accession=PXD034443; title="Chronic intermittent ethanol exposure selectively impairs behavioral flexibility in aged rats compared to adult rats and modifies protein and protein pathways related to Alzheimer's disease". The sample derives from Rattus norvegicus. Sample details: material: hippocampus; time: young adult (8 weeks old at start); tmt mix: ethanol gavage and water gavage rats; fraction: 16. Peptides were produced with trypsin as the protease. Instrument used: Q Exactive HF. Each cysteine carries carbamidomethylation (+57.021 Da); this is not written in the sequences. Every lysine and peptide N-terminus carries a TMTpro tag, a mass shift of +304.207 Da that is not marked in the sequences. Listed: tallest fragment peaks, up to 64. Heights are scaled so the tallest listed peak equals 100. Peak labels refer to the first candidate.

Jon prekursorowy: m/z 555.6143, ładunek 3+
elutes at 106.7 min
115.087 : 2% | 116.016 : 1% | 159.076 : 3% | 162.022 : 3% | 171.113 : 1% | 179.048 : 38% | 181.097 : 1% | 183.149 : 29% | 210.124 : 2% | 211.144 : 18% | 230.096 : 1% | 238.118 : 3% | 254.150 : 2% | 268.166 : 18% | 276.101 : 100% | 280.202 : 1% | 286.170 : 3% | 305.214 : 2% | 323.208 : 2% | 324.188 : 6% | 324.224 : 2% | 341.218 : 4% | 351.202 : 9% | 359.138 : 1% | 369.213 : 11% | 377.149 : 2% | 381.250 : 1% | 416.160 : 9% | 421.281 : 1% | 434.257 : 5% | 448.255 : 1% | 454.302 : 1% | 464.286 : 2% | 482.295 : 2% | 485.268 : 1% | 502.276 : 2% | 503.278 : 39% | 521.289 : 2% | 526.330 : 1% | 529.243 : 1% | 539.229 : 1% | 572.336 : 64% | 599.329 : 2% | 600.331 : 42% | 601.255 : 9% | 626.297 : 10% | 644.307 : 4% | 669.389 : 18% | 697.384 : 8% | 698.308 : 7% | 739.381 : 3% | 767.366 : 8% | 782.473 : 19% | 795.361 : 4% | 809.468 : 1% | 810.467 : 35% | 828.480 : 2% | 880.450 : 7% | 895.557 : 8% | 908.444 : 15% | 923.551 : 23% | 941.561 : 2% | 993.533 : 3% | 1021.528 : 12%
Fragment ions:
159.076	int GT
171.113	int LG
179.048	y_1
183.149	int PL-28
211.144	int PL
268.166	int PLG
276.101	y_2
305.214	whole tag
359.138	y_3-18
369.213	int PLGT
377.149	y_3
381.250	int LPLG
416.160	y_4-18
421.281	int PPLL
434.257	b_1
503.278	b_2-98
529.243	y_5-18
600.331	b_3-98
601.255	b_2
626.297	y_6-18
644.307	y_6
697.384	b_4-98
698.308	b_3
739.381	y_7-18
767.366	a_4
795.361	b_4
810.467	b_5-98
880.450	a_5
908.444	b_5
923.551	b_6-98
993.533	a_6
1021.528	b_6
Hits:
* ES[Phospho]PPLLPLGTPC 99%
Theoretical neutral mass: 1663.8217 Da
Precursor mass error: -0.4 ppm
Share of listed intensity explained: 73%
Protein match: G-protein coupled receptor 37-like 1 (Gpr37l1, Q9QYC5)
Residues: 470-481
Organism: Rattus norvegicus
Observed mass: 1663.821 Da